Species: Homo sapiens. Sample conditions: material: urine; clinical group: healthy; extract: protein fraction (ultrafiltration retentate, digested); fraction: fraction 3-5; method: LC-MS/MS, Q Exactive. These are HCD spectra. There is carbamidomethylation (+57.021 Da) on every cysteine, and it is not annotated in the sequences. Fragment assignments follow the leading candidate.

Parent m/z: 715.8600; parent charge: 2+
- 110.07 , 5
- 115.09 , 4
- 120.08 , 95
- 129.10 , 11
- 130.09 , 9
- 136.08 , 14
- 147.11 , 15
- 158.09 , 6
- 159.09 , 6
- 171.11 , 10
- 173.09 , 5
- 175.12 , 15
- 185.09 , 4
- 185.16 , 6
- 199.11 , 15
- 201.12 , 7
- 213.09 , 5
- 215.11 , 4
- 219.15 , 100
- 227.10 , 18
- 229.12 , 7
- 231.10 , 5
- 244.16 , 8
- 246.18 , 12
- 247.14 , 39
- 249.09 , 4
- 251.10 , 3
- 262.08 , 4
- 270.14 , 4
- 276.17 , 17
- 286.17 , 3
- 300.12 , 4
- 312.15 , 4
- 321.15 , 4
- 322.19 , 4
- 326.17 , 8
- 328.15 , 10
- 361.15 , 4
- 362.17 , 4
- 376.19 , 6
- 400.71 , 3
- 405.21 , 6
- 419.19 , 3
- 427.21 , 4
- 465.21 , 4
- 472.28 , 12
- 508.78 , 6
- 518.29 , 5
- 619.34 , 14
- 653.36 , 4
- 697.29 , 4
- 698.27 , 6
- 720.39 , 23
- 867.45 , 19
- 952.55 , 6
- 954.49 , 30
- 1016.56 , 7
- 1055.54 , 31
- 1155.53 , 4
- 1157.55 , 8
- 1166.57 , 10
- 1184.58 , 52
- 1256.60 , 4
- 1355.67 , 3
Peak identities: 120.08 (imm. F) | 158.09 (y1-NH3) | 175.12 (y1) | 201.12 (int(VE-CO)) | 213.09 (int(ET-H2O)) | 219.15 (a2) | 229.12 (int(VE)) | 231.10 (int(ET)) | 247.14 (b2) | 276.17 (y2) | 376.19 (b3) | 405.21 (y3) | 518.29 (y4) | 619.34 (y5) | 720.39 (y6) | 867.45 (y7) | 954.49 (y8) | 1055.54 (y9) | 1166.57 (y10-H2O) | 1184.58 (y10) | 1256.60 (b11)
Potential peptides: {"FVETSFTTLETR": 0.99}
Elemental formula: C64H99N15O22
Precursor error: -2.4 ppm
Protein's organism: Homo sapiens
Observed mass: 1429.705 Da
Residues whose order the peaks leave open: F1-V2